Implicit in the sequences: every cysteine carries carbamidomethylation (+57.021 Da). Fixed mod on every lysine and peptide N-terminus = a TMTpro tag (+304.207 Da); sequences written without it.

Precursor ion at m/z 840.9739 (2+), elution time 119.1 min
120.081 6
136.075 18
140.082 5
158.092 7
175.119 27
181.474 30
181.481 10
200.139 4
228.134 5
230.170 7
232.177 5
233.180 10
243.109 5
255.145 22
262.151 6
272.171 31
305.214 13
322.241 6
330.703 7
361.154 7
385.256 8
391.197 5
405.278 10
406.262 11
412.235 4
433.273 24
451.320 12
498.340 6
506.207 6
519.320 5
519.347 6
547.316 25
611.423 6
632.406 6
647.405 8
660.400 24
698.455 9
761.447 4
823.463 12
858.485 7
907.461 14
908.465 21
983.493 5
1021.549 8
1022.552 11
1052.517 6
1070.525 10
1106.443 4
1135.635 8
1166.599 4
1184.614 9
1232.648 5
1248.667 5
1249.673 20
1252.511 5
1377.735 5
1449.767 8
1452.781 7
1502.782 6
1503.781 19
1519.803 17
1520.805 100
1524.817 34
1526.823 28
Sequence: QNIYCSLIIPR
Confidence in the match: almost certain
Modifications: only the fixed ones
Molecular formula: C69[13C]7H126N18[15N]2O20S
Theoretical neutral mass: 1679.9354 Da
Matched intensity: 39%
Bonds covered: 10 of 10
Organism: Mus musculus
Observed mass: 1679.933 Da
Peak identities: 175.119 [y1]; 272.171 [y2]; 385.256 [y3]; 498.340 [y4]; 611.423 [y5]; 698.455 [y6]; 858.485 [y7]; 1021.549 [y8]; 1248.667 [y10]; 433.273 [b1]; 547.316 [b2]; 660.400 [b3]; 823.463 [b4]; 983.493 [b5]; 1070.525 [b6]; 158.092 [y1-NH3]; 255.145 [y2-NH3]; 1052.517 [b6-H2O]; 405.278 [a1]; 519.320 [a2]; 632.406 [a3]; 361.154 [internal CSL]; 391.197 [internal NIY]; 136.075 [imm(Y)]; 305.214 [whole tag]

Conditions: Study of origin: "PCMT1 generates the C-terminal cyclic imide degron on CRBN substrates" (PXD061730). Species listed for the study: Homo sapiens and Mus musculus. The sample: run type: fraction series; material: hippocampus; tmt channels: wild type and Crbn knockout mice (4 each); fraction: 7. The proteins underwent trypsin digestion. Instrument: Orbitrap Eclipse; fragmentation: HCD.